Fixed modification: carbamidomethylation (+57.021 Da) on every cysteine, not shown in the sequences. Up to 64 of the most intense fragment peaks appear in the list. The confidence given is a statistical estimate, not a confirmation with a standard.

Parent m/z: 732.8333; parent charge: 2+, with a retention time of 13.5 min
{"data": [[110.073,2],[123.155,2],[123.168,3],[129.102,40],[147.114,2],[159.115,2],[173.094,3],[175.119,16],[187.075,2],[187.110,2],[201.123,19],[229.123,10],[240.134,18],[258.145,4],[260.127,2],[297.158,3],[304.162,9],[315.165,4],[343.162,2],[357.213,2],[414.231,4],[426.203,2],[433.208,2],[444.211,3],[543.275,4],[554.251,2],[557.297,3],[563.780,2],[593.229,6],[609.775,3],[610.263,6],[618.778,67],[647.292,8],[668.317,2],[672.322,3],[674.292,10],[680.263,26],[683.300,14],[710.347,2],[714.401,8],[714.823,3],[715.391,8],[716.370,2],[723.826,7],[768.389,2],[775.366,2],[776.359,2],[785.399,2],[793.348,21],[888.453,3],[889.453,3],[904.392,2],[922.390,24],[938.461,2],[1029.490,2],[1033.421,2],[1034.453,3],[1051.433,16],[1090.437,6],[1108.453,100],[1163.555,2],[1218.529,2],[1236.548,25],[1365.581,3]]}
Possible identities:
* VEKGEELSCEER, 99%
Modifications: only the fixed ones; Chemical formula: C58H97N17O25S; Theoretical neutral mass: 1463.6562 Da; Explained intensity: 75%; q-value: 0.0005; From protein: 14-3-3 protein sigma (SFN, Q0VC36); Taxon: Bos taurus; Measured neutral mass: 1463.652 Da; Stretches of unproven order: none
What each peak is: 175.119 [y1]; 201.123 [a2]; 240.134 [int(EK-H2O)]; 258.145 [int(EK)]; 304.162 [y2]; 315.165 [int(EKG)]; 357.213 [b3]; 414.231 [b4]; 433.208 [y3]; 543.275 [b5]; 593.229 [y4]; 609.775 [y10-H2O++]; 610.263 [y10-NH3++]; 618.778 [y10++]; 672.322 [b6]; 674.292 [y11-H2O++]; 680.263 [y5]; 683.300 [y11++]; 723.826 [precursor-H2O++]; 785.399 [b7]; 793.348 [y6]; 922.390 [y7]; 1033.421 [y8-H2O]; 1051.433 [y8]; 1090.437 [y9-H2O]; 1108.453 [y9]; 1218.529 [y10-H2O]; 1236.548 [y10]; 1365.581 [y11]

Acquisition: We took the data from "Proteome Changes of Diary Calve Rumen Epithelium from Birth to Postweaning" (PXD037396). The sample comes from Bos taurus. The sample: strain: Holstein; material: rumen epithelium. The enzyme used for digestion was trypsin. Spectra from Q Exactive HF, fragmentation method HCD.